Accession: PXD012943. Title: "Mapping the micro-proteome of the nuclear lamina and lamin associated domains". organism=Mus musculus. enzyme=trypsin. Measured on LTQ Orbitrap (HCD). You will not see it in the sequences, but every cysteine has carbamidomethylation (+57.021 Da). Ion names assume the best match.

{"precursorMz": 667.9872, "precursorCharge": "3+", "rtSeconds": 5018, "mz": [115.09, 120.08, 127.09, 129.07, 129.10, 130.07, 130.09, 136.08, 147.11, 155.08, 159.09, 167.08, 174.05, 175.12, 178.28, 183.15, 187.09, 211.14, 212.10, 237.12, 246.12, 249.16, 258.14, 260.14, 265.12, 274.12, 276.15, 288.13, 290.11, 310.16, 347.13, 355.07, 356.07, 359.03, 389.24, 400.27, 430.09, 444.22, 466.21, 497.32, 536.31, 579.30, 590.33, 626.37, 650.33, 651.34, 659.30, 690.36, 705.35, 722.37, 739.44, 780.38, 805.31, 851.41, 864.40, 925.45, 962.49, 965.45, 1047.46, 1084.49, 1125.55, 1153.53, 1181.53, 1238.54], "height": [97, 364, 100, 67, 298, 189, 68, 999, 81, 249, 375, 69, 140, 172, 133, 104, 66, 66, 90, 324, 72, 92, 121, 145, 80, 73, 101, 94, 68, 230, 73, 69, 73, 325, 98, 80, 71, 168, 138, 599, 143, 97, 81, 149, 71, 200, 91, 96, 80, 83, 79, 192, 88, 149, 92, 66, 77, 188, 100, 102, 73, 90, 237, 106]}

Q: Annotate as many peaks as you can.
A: 147.11 (y_1 +K), 276.15 (y_2 +E), 389.24 (y_3 +L), 536.31 (y_4 +F), 651.34 (y_5 +D), 780.38 (y_6 +E), 851.41 (y_7 +A), 965.45 (y_8 +N), 265.12 (b_2 +TY), 722.37 (b_6), 129.10 (y_1-H2O), 130.09 (y_1-NH3), 258.14 (y_2-H2O), 705.35 (b_6-NH3), 237.12 (a_2), 120.08 (immonium F), 136.08 (immonium Y), 159.09 (immonium W)

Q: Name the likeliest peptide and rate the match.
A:
- TYKIESWENAEDFLEK: secure

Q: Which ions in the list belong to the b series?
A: b2 and b6.

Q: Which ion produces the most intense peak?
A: Identity of m/z 136.08: immonium Y - the immonium ion of tyrosine.